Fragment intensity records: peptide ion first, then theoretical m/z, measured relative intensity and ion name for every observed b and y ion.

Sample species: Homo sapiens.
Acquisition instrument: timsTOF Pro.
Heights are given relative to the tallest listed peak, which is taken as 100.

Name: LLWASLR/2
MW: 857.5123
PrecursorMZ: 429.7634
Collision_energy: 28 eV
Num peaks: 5
288.203 36 y2
375.235 13 y3
446.272 26 y4
632.352 100 y5
745.436 22 y6

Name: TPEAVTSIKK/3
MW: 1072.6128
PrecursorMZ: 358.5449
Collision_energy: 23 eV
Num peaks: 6
275.208 75 y2
328.150 100 b3
338.224 38 y6(2+)
388.292 55 y3
438.263 79 y8(2+)
599.304 45 b6

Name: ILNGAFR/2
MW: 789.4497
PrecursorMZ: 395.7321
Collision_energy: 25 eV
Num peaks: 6
227.175 17 b2
322.187 10 y2
393.224 14 y3
450.246 53 y4
564.289 100 y5
677.373 92 y6

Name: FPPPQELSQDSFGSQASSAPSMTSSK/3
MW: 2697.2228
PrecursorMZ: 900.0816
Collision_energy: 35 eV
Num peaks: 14
234.145 100 y2
567.293 98 b5
634.793 73 y13(2+)
696.335 55 b6
737.350 99 y7
808.387 91 y8
809.419 84 b7
895.419 71 y9
896.451 46 b8
982.451 73 y10
1053.488 47 y11
1139.537 61 b10
1325.600 59 y14
1373.637 44 b12

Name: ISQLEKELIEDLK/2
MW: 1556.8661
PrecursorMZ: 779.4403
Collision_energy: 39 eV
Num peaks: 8
329.182 100 b3
571.309 51 b5
617.350 23 y5
730.435 21 y6
859.477 49 y7
987.572 31 y8
1116.615 13 y9
1229.699 5 y10

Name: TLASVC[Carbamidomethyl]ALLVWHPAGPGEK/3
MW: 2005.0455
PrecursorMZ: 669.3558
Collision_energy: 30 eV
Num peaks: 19
215.139 66 b2
286.176 96 b3
430.230 27 y4
472.277 55 b5
487.251 90 y5
558.288 67 y6
595.819 85 y11(2+)
652.362 85 y12(2+)
655.341 94 y7
687.880 100 y13(2+)
767.895 54 y14(2+)
792.400 97 y8
816.428 97 b8
817.430 70 y15(2+)
860.946 97 y16(2+)
896.464 80 y17(2+)
978.479 61 y9
1077.548 73 y10
1190.632 45 y11

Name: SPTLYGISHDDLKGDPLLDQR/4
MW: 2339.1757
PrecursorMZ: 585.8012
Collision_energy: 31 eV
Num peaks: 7
303.178 71 y2
531.289 9 y4
644.373 53 y5
741.425 100 y6
761.386 21 y13(2+)
913.474 75 y8
1608.798 37 y14

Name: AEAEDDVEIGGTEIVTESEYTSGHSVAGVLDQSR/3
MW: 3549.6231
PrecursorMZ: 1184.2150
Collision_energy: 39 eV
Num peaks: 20
401.167 60 b4
505.237 93 y4
516.194 54 b5
618.321 59 y5
631.221 74 b6
730.289 100 b7
774.410 71 y7
859.332 45 b8
944.516 43 y9
972.416 31 b9
1011.972 41 y19(2+)
1029.437 29 b10
1031.548 33 y10
1061.506 73 y20(2+)
1187.506 34 b12
1261.604 61 y24(2+)
1290.115 28 y25(2+)
1346.657 53 y26(2+)
1411.178 52 y27(2+)
1460.712 87 y28(2+)

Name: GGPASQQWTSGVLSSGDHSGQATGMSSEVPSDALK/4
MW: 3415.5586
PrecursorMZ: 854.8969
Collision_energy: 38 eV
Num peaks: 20
283.140 53 b4
331.234 48 y3
370.172 77 b5
446.261 77 y4
473.248 53 y9(2+)
533.293 85 y5
626.289 58 b7
630.346 100 y6
729.414 69 y7
812.369 30 b8
858.457 47 y8
901.423 45 y18(2+)
945.489 51 y9
1000.448 63 b10
1032.521 7 y10
1048.475 51 b22(2+)
1098.999 66 b23(2+)
1131.021 65 y23(2+)
1156.538 51 b12
1163.561 62 y11

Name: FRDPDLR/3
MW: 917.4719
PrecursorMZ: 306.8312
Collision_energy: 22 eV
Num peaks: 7
288.203 100 y2
386.209 80 y6(2+)
403.230 44 y3
419.204 57 b3
500.283 47 y4
615.310 48 y5
631.283 48 b5

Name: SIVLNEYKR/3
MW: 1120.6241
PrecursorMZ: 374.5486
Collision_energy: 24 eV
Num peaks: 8
303.214 51 y2
355.185 46 y5(2+)
411.727 76 y6(2+)
461.261 44 y7(2+)
466.277 100 y3
595.320 89 y4
709.363 89 y5
822.447 49 y6

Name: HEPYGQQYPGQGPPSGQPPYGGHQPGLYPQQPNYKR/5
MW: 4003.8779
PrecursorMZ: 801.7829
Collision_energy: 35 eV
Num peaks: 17
356.656 64 b6(2+)
420.685 72 b7(2+)
466.277 30 y3
515.775 63 y8(2+)
580.320 57 y4
671.794 77 b12(2+)
677.373 80 y5
712.305 31 b6
730.886 46 y12(2+)
805.432 38 y6
840.363 43 b7
933.490 73 y7
1003.427 100 b8
1030.543 45 y8
1099.051 50 y19(2+)
1157.501 23 b10
1283.633 42 y23(2+)

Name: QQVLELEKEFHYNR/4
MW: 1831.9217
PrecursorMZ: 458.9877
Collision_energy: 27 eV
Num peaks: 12
257.124 87 b2
368.680 86 y5(2+)
452.225 100 y3
497.249 92 y7(2+)
589.284 44 y4
618.312 83 y9(2+)
682.833 66 y10(2+)
691.359 60 b11(2+)
736.353 28 y5
739.375 96 y11(2+)
865.395 19 y6
993.490 33 y7